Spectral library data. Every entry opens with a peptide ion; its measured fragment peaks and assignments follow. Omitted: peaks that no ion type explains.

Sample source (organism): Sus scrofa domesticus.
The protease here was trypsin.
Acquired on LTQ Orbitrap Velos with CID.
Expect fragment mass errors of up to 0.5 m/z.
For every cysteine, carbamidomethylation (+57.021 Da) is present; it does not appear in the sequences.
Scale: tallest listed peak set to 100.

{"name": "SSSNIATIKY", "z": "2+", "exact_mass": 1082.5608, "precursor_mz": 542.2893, "mz": [595.44,310.26,774.55,902.53,909.65,472.23,182.08,560.24,708.52], "i": [100,87,80,60,42,39,36,27,21], "ion": ["y5","y2","b8","b9","y8","b5-NH3","y1","b6","y6"]}
Chance of being right: 99%

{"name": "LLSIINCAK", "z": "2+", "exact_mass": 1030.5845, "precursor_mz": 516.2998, "mz": [805.64,605.37,199.15,227.22,394.35,492.30,718.47,806.59,409.42,314.40,459.80,296.38,606.31,427.40,787.48,378.29], "i": [100,49,26,20,17,15,15,13,10,10,7,5,5,5,4,3], "ion": ["y7","y5","a2","b2","y7-H2O²⁺","y4","y6","y7 iso1","b4-H2O","b3","y8²⁺","b3-H2O","y5 iso1","b4","y7-H2O","y3"]}
Chance of being right: 99%

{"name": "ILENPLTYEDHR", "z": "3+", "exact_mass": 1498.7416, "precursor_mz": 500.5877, "mz": [637.49,694.08,628.55,199.15,572.99,227.19,515.75,701.52,719.48,312.31,556.26], "i": [100,33,22,10,10,6,5,3,3,2,2], "ion": ["y10²⁺","y11²⁺","y10-H2O²⁺","a2","y9²⁺","b2","y8²⁺","y5-H2O","y5","y2","y4"]}
Chance of being right: 99%